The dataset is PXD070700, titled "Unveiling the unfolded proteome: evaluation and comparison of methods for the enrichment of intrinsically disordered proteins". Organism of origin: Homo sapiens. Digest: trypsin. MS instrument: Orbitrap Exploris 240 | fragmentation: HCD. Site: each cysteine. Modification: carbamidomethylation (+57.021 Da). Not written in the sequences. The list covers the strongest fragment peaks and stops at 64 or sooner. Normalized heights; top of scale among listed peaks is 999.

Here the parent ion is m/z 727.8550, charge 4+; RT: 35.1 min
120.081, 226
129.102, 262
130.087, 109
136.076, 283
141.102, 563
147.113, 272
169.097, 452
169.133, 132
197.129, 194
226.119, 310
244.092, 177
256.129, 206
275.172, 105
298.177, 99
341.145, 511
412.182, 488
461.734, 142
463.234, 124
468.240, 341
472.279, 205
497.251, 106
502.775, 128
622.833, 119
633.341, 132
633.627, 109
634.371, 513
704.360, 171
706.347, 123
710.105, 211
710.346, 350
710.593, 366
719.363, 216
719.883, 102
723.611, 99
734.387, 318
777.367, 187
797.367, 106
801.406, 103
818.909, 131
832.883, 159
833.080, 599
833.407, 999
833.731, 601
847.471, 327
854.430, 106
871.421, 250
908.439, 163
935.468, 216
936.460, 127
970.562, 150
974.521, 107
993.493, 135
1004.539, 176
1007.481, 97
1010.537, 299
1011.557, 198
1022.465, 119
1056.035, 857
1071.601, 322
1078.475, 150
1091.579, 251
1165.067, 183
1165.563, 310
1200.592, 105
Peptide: APQDPASMPCTRPPSAPHYLTAVGMGAK [secure]
PTMs: only the fixed ones
Molecular formula: C125H198N36O38S3
Intensity explained: 53%
Species: Homo sapiens
Stretches of unproven order: A1-P2, S7-M8, P9-P14, P17-H18, A22-V23, G24-M25, G26-A27
Assigned peaks: [(1056.035, "y20(2+)"), (833.080, "y24(3+)"), (141.102, "a2"), (341.145, "internal PQD"), (412.182, "b4"), (169.097, "b2"), (468.240, "y14(3+)"), (847.471, "y9"), (734.387, "y8"), (226.119, "internal PQ"), (1165.563, "y22(2+) isotope"), (1010.537, "y10"), (136.076, "immonium Y"), (147.113, "y1"), (129.102, "y1-H2O"), (871.421, "y25(3+)"), (256.129, "internal PAS"), (1165.067, "y22(2+)"), (244.092, "internal QD"), (704.360, "y20(3+)"), (832.883, "b16(2+)"), (633.341, "y7"), (463.234, "y5"), (1022.465, "b19-H2O(2+)"), (622.833, "y12(2+)"), (130.087, "y1-NH3"), (633.627, "b18(3+)"), (797.367, "b15(2+)"), (1200.592, "y23(2+)"), (275.172, "y3")]